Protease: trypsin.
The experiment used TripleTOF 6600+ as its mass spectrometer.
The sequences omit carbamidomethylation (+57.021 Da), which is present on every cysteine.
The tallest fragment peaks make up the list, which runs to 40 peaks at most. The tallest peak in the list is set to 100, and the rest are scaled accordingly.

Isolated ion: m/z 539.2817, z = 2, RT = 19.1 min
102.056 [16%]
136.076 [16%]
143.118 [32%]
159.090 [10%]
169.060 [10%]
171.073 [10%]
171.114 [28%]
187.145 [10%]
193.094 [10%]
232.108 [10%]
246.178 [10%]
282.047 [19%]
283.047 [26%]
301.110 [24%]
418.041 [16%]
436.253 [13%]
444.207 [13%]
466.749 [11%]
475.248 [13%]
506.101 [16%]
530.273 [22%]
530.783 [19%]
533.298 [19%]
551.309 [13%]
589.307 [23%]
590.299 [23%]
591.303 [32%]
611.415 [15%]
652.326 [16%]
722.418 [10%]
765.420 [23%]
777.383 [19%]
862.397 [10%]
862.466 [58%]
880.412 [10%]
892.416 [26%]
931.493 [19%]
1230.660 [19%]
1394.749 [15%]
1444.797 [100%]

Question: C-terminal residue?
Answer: The residue is lysine (K).

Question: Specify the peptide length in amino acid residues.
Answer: Its length is 11 residues.

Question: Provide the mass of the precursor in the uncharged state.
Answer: It is 1076.549 Da, since (m/z − 1.00728) × 2 gives that value.

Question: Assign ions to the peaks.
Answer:
* 102.056 = immonium E
* 436.253 = y4
* 466.749 = y9-NH3^2
* 475.248 = y9^2
* 530.273 = precursor-H2O^2
* 652.326 = y6
* 765.420 = y7
* 862.466 = y8
* 931.493 = y9-H2O

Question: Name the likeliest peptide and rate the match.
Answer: AGSPLSEFAAK
Probability correct: 99%
Other contenders: none